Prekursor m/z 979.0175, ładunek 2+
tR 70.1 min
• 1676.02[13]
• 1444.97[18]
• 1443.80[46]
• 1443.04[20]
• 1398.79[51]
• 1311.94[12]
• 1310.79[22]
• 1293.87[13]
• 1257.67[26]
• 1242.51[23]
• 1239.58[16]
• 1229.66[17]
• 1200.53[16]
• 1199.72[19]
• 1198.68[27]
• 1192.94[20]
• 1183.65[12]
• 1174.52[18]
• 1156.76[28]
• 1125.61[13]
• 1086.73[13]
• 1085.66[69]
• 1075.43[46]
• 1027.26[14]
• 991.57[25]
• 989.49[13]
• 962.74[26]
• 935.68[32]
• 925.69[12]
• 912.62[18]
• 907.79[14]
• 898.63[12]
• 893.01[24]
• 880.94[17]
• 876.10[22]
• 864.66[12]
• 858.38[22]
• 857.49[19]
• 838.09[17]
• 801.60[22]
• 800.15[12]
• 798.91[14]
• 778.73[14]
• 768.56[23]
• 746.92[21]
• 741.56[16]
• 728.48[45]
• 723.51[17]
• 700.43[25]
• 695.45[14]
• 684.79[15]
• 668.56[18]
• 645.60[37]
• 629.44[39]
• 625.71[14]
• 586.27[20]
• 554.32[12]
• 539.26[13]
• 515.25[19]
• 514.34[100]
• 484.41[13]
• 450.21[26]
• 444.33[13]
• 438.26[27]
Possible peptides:
- AGETSITVIGNLTADPELR | good, 90%
Modified residues: none
Error: +2.1 ppm
Explained intensity: 37%
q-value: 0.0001
Measured neutral mass: 1956.020 Da
Annotated peaks:
- y4, 514.34
- y10, 1085.66
- y13, 1398.79
- b15, 1443.80
- y5, 629.44
- b12, 1156.76
- y11, 1198.68
- b13, 1257.67
- y6, 700.43
- y7, 801.60
- b14-18, 1310.79
- y4 13C, 515.25
- y11 13C, 1199.72
- b15 13C, 1444.97
- y10 13C, 1086.73
- b14-18 13C, 1311.94

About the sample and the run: Organism(s): Cutibacterium granulosum DSM 20700. Digested with trypsin. The mass spectrometer used was Orbitrap Fusion Lumos, with CID as the fragmentation method. Fragment masses are of low resolution, good to about 0.5 m/z.